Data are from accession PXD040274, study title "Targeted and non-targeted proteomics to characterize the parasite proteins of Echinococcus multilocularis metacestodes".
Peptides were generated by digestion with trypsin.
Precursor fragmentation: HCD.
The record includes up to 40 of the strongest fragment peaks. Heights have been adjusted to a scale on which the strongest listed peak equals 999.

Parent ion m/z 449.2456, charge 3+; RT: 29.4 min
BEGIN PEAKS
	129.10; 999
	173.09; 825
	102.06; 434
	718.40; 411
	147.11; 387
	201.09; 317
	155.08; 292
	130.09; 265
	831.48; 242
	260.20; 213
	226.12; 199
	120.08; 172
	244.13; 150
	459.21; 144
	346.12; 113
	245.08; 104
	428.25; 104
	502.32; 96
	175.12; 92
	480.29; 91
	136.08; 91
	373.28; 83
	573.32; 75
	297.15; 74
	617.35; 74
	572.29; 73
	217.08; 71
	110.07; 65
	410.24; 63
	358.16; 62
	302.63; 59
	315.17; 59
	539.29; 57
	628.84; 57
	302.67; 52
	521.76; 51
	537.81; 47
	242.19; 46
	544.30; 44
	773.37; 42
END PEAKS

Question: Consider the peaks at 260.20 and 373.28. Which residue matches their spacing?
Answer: The residue mass of leucine or isoleucine (L/I) is 113.08, which matches the gap of 113.08.

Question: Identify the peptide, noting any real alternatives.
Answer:
#1 AEADKITDELLK: 99%

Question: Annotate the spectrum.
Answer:
129.10: y1-18
173.09: a2
102.06: E immonium
718.40: y6
147.11: y1
201.09: b2
130.09: y1-17
831.48: y7
260.20: y2
244.13: a3
459.21: internal-ITDE
346.12: internal-TDE
245.08: internal-DE
428.25: internal-ADKI
502.32: y4
480.29: y8^2+
373.28: y3
573.32: y10^2+
617.35: y5
217.08: internal-TD
358.16: internal-DEL
315.17: internal-ADK
628.84: y11-18^2+
537.81: y9^2+
242.19: y2-18

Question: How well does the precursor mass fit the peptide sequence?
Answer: The computed m/z is 449.2452; the error is therefore +1.0 ppm.